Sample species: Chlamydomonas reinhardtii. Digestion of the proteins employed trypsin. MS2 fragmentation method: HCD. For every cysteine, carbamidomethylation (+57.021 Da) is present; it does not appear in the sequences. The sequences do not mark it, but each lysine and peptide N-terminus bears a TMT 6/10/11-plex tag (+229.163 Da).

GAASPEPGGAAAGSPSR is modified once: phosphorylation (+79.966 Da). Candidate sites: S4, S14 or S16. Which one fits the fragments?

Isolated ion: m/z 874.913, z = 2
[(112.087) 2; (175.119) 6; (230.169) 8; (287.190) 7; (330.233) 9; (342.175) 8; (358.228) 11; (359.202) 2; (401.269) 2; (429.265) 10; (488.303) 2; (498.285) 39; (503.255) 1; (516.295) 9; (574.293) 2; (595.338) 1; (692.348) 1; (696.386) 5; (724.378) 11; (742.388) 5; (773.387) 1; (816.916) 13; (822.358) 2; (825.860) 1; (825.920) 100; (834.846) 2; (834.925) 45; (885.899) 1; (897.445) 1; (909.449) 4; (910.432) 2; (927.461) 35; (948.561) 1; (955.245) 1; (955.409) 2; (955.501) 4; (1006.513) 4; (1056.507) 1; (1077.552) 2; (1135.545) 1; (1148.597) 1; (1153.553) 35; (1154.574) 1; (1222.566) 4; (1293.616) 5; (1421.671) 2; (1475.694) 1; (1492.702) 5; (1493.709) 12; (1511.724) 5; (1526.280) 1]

Ion evidence (y6 at 574.293, y11 at 927.461 and y13 at 1153.553) fits S4, not S14. y6 at 574.293, y11 at 927.461 and y13 at 1153.553 can be matched with the modification on S4, but not with it on S16. Modified at S4: GAAS(+79.97)PEPGGAAAGSPSR.

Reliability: firm, 99%
Fragment matches:
112.087,R-NH3 immonium
175.119,y1
230.169,tag ion
287.190,b1
330.233,a2
342.175,y3-NH3
358.228,b2
359.202,y3
401.269,a3
429.265,b3
498.285,b4-H3PO4
503.255,y5
574.293,y6
595.338,b5-H3PO4
724.378,b6-H3PO4
773.387,y9
822.358,b6
825.920,parent-H3PO4++
909.449,y11-H2O
910.432,y11-NH3
927.461,y11
1006.513,b10-H3PO4
1056.507,y12
1077.552,b11-H3PO4
1135.545,y13-H2O
1153.553,y13
1222.566,y14-H3PO4
1293.616,y15-H3PO4